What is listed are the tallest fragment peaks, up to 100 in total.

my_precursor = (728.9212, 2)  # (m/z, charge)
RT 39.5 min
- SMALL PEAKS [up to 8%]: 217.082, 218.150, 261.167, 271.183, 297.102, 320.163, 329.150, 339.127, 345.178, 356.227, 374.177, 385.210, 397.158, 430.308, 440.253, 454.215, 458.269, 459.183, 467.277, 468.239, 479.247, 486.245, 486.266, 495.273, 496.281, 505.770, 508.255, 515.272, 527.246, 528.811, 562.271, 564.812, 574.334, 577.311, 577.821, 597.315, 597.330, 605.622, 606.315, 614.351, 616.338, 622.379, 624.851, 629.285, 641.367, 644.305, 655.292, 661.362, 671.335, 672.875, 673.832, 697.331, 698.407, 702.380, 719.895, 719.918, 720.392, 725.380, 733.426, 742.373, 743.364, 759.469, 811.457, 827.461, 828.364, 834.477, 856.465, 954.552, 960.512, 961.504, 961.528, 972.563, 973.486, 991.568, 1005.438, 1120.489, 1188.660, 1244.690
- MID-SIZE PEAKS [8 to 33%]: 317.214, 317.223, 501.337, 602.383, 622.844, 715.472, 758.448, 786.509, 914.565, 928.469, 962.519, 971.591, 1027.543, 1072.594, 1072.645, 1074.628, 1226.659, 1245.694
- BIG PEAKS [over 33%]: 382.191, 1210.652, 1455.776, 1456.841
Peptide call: LVGDTGQALTAIVAK
Est. probability: 0.99
Mods: none | Formula: C64H113N17O21 | Calculated monoisotopic mass: 1455.8297 Da | Precursor error: -1.3 ppm | Matched intensity: 37% | Bonds covered: 11 of 14 | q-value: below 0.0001 | Neutral mass: 1455.828 Da
Peak identities:
ion	m/z
y2+ +AK	218.150
y3+ +V	317.214
y4+ +I	430.308
y5+ +A	501.337
y6+ +T	602.383
y7+ +L	715.472
y8+ +A	786.509
y9+ +Q	914.565
y10+ +G	971.591
y11+ +T	1072.645
y13+ +GD	1244.690
y13++	622.844
b4+	385.210
b7+ +TGQ	671.335
b8+ +A	742.373
b11+ +LTA	1027.543
y10-NH3+	954.552
y13-H2O+	1226.659
b5-H2O+	468.239
parent-H2O++	719.918
parent+	1456.841
y13+ isotope	1245.694
Further peaks fit a co-eluting peptide: LMHISDALATLNR, charge 2, m/z 727.89; its peaks: b3+ 382.191, b4+ 495.273, y5+ 574.334, b6+ 697.331, y7+ 758.448, y9+ 960.512, y11+ 1210.652

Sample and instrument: The biological material was derived from Caulobacter vibrioides NA1000. Sample conditions: strain: NA1000; medium: PYE. For digestion, trypsin was used. What were the spectra measured on? timsTOF Pro.